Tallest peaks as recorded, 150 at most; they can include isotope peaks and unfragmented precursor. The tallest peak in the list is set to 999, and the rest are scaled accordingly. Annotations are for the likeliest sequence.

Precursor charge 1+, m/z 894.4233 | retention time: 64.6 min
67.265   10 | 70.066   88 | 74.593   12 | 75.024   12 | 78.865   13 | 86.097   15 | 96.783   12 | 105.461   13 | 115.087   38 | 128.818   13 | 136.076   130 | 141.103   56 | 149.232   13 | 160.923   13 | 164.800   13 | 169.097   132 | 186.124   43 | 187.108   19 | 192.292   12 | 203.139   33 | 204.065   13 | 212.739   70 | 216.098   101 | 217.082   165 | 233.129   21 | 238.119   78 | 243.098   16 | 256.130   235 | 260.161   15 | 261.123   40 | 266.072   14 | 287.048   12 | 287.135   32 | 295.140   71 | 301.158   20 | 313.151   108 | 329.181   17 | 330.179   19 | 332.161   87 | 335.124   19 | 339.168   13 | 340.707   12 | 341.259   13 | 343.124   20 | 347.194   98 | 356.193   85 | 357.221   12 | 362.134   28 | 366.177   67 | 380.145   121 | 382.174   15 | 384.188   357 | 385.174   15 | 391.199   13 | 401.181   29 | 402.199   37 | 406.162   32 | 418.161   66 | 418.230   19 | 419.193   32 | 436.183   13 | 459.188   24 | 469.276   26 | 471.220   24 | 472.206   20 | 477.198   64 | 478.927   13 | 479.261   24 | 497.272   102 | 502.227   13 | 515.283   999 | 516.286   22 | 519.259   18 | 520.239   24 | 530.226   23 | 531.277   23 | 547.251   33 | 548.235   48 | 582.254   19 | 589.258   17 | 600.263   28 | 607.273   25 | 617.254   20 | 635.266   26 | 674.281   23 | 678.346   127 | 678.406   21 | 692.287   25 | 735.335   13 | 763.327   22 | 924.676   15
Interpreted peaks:
515.28: y6
384.19: int. PASGA
256.13: int. PAS
217.08: b2
169.10: int. PA
136.08: Imm-Y
678.35: y7
380.15: b3
313.15: int. PASG
497.27: y6-H2O
216.10: int. ASG
347.19: y4
70.07: Imm-P
332.16: int. YPA
238.12: int. PAS-H2O
477.20: b4
141.10: int. PA-CO
548.24: b5
261.12: int. YP
203.14: y2
287.14: int. ASGA
419.19: int. YPAS
635.27: b6
692.29: b7
607.27: a6
459.19: b4-H2O
520.24: a5
674.28: b7-H2O
530.23: b5-H2O
763.33: b8
516.29: y6 iso1
233.13: int. YP-CO
617.25: b6-H2O
418.23: y5
329.18: y4-H2O
86.10: Imm-L/I
260.16: y3
735.34: a8
Interpretation: SEYPASGAL
Confidence: confident
Elemental formula: C39H59N9O15
Theoretical neutral mass: 893.4131 Da
Mass error: +3.3 ppm
Matched intensity: 74%
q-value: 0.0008
Source protein: Pleckstrin homology-like domain family B member 1 (PHLDB1, Q86UU1)
Protein positions: 364-372
Species: Homo sapiens

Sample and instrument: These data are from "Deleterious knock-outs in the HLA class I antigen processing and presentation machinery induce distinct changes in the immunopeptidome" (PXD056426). Sample species: Homo sapiens. Sample details: strain: HAP1; material: cultured cells; extract: HLA class I immunopeptides (W6/32 immunoprecipitation). Note that the peptides were measured with no protease digestion. MS/MS on Q Exactive HF, fragmentation by HCD.